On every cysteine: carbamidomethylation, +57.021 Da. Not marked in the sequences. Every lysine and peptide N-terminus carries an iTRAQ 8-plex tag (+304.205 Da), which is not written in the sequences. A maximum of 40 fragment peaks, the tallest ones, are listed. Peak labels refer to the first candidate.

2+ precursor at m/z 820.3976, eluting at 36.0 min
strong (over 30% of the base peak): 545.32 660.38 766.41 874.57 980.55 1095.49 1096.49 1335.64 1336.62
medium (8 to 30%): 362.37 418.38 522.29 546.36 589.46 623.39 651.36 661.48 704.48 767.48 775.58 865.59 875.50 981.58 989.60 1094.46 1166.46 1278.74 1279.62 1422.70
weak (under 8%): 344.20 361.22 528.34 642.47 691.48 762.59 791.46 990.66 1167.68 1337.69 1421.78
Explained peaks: 344.20 y3-NH3, 361.22 y3, 362.37 b1, 522.29 b2, 528.34 y5-NH3, 545.32 y5, 546.36 y5 13C, 623.39 a3, 642.47 y6-H2O, 651.36 b3, 660.38 y6, 661.48 y6 13C, 766.41 b4, 767.48 b4 13C, 775.58 y7, 865.59 b5, 874.57 y8, 875.50 y8 13C, 980.55 b6, 981.58 b6 13C, 989.60 y9, 990.66 y9 13C, 1095.49 b7, 1096.49 b7 13C, 1166.46 b8, 1278.74 y11, 1279.62 b9
Peptide matches:
1. GCEDVDDALSVR, probability 0.99
Chemical formula: C59[13C]7H110N19[15N]O26S; Calculated mass: 1638.7826 Da; Mass error: -1.2 ppm; Share of listed intensity explained: 78%; Bond coverage: 9 of 11; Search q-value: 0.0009

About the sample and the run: Species of origin: Rattus rattus. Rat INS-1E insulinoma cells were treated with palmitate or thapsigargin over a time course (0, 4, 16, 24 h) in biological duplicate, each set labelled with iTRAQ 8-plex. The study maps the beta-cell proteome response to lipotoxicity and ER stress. Sample details: material: INS-1E insulinoma cells; strain: INS-1E. Proteins were subjected to digestion with trypsin. MS2 spectra: CID, acquired on LTQ Orbitrap Velos. Fragments were measured at unit resolution, so match them within 0.5 m/z.